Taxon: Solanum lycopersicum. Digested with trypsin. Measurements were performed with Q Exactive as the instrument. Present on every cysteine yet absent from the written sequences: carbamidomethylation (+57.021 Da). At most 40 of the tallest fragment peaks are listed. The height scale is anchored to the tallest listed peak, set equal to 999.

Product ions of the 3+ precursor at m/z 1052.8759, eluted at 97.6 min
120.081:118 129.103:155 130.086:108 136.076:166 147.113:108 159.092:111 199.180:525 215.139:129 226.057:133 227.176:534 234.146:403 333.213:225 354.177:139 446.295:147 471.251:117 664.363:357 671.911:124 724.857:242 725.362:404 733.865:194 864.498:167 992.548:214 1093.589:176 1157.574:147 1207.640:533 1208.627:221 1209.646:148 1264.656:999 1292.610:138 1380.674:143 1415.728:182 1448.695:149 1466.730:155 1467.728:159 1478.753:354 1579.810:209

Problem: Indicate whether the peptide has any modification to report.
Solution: No, nothing to report.

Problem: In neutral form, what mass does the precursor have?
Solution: Taking the proton mass 1.00728 off the m/z and then multiplying by 3 gives 3155.606 Da.

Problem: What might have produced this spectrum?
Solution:
1. ILEDYKGFEGLNSIVDVGGGTGATVSMIVSK 0.99

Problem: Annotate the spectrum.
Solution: y1 = 147.11, y2 = 234.15, y3 = 333.21, y4 = 446.30, y6 = 664.36, y8 = 864.50, y10 = 992.55, y11 = 1093.59, y13 = 1207.64, y14 = 1264.66, y16 = 1478.75, b2 = 227.18, b4 = 471.25, b13 = 1466.73, b13²⁺ = 733.87, b14 = 1579.81, y1-H2O = 129.10, y1-NH3 = 130.09, y4-NH3²⁺ = 215.14, b13-H2O = 1448.70, b13-H2O²⁺ = 724.86, b13-NH3²⁺ = 725.36, a2 = 199.18, imm. F = 120.08, imm. Y = 136.08, b13 M+1 = 1467.73

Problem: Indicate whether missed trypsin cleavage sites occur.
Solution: The chain stayed uncut after K6, which makes 1.

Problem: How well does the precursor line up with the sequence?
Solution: Calculated m/z 1052.8760 implies an error of -0.1 ppm.

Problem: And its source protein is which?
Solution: Uncharacterized protein (LOC101251452, A0A3Q7G9H2), residues 185 to 215.